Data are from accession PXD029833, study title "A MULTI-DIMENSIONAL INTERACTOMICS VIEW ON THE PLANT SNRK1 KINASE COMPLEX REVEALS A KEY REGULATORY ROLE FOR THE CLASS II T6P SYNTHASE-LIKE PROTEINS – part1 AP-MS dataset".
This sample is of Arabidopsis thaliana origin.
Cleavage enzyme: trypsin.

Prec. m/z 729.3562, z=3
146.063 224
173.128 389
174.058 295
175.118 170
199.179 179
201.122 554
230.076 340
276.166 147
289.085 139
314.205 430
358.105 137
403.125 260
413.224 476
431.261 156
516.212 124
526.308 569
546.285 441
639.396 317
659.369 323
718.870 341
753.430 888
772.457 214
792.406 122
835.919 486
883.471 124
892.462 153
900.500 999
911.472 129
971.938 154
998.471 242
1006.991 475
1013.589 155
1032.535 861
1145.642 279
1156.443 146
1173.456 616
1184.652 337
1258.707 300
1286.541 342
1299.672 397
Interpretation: [+42.0106]-MDNLSFHDGNIFNLLHTR
How sure: 99%
Theoretical neutral mass: 2185.0375 Da; Error: +4.2 ppm; Share of listed intensity explained: 73%; Bond coverage: 16 of 17; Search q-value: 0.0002; Residues the ladder does not order: G9-N10
Annotated peaks:
146.063	a1
173.128	int. LS-CO
174.058	b1
175.118	y1
201.122	int. LS
230.076	int. DN
276.166	y2
289.085	b2
403.125	b3
413.224	y3
516.212	b4
526.308	y4
639.396	y5
718.870	y12(2+)
753.430	y6
792.406	y13(2+)
835.919	y14(2+)
883.471	y7-NH3
892.462	y15(2+)
900.500	y7
998.471	y17-NH3(2+)
1006.991	y17(2+)
1013.589	y8
1156.443	b10-NH3
1173.456	b10
1184.652	y10
1286.541	b11
1299.672	y11